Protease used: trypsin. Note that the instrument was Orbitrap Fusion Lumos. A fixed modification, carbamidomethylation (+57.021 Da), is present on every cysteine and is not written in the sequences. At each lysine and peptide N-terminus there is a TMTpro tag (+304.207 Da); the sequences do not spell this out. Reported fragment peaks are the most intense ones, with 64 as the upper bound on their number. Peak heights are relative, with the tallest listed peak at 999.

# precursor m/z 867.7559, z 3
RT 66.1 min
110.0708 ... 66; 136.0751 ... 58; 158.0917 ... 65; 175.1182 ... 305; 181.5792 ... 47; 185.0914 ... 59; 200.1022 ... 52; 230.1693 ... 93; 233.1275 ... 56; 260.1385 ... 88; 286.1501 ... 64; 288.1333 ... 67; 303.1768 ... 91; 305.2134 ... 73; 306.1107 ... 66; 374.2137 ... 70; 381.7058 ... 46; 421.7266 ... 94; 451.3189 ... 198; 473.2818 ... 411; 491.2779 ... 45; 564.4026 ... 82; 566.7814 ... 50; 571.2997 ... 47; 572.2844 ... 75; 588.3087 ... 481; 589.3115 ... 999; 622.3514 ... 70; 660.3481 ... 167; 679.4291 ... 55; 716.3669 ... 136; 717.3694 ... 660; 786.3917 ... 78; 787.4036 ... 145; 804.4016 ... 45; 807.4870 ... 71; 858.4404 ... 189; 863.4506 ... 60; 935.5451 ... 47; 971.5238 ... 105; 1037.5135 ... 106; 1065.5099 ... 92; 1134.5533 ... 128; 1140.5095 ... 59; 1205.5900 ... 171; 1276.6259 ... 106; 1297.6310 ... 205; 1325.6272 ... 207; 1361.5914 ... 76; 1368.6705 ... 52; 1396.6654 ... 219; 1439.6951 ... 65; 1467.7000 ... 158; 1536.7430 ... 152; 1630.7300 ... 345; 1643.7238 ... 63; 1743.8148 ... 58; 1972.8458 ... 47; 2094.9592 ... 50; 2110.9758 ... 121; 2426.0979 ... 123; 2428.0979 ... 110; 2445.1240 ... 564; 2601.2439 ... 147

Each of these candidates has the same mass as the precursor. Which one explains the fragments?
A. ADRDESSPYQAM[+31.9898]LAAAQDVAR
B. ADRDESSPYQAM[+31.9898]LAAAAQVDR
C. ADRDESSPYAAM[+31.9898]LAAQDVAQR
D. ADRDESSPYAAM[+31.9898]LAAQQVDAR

Best fit: C
Count the b and y ions that match: 10 for A, 10 for B, 23 for C and 20 for D.

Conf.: 90%
Annotated peaks: 175.12 -> y1 | 303.18 -> y2 | 374.21 -> y3 | 473.28 -> y4 | 588.31 -> y5 | 716.37 -> y6 | 787.40 -> y7 | 858.44 -> y8 | 971.52 -> y9 | 1134.55 -> y10 | 1205.59 -> y11 | 1276.63 -> y12 | 1439.70 -> y13 | 1536.74 -> y14 | 2110.98 -> y19 | 491.28 -> b2 | 381.71 -> b4++ | 1065.51 -> b7 | 1325.63 -> b9 | 1396.67 -> b10 | 1467.70 -> b11 | 1630.73 -> b12 | 1743.81 -> b13 | 158.09 -> y1-NH3 | 286.15 -> y2-NH3 | 1037.51 -> a7 | 1297.63 -> a9 | 1368.67 -> a10 | 2601.24 -> prec | 185.09 -> internal-SP | 200.10 -> internal-AQ | 306.11 -> internal-AAM[+31.9898] | 136.08 -> imm. Y | 305.21 -> cleaved tag